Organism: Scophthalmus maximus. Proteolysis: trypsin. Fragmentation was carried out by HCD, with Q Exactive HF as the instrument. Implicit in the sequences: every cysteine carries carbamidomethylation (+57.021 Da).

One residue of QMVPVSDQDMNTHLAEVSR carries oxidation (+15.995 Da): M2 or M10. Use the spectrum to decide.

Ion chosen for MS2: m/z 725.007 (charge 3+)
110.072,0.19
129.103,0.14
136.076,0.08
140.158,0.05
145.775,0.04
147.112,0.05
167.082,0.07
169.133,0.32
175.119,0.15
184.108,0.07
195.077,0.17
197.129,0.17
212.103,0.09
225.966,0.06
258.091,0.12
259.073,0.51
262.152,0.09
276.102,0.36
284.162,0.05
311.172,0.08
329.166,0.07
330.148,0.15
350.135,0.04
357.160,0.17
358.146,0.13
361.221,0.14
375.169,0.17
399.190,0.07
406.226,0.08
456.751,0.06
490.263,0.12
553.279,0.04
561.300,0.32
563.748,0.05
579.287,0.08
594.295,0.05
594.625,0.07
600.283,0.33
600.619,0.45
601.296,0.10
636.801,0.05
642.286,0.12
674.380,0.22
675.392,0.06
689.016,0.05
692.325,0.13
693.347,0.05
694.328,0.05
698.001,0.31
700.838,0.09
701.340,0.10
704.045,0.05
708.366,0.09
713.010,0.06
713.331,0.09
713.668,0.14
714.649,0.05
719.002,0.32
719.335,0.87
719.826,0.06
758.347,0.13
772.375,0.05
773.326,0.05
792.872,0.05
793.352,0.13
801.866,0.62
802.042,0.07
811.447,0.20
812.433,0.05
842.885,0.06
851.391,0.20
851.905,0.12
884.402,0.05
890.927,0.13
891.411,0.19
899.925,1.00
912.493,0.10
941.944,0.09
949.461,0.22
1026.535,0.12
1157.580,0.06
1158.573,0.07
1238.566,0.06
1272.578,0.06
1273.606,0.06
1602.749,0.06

M2 carries the modification: QM[Oxidation]VPVSDQDMNTHLAEVSR. The assignment to M2 agrees with b2 at 276.102, y14++ at 801.866 and y16++ at 899.925, while the assignment to M10 does not.

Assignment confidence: confident
Ions assigned: 899.925 (y16++); 719.335 (precursor-NH3+++); 801.866 (y14++); 259.073 (b2-NH3); 600.619 (y16+++ 13C); 276.102 (b2); 600.283 (y16+++); 169.133 (int(VP-CO)); 561.300 (y5); 719.002 (precursor-H2O+++); 674.380 (y6); 949.461 (y17++); 851.391 (y15++); 811.447 (y7); 110.072 (immonium H); 891.411 (y16-NH3++); 375.169 (b3); 357.160 (b3-H2O); 197.129 (int(VP)); 175.119 (y1); 361.221 (y3); 358.146 (b3-NH3); 890.927 (y16-H2O++); 692.325 (y12-NH3++); 793.352 (y14-NH3++); 758.347 (y13++); 258.091 (b2-H2O); 1026.535 (y9); 490.263 (y4); 701.340 (y12++ 13C); 912.493 (y8); 212.103 (b2-CH4SO); 262.152 (y2); 700.838 (y12++); 579.287 (y10++); 406.226 (y7++); 311.172 (b3-CH4SO); 399.190 (int(PVSD)); 1158.573 (y10 13C); 1157.580 (y10); 456.751 (y8++); 842.885 (y15-NH3++); 636.801 (y11++); 284.162 (int(PVS)); 553.279 (b5-H2O)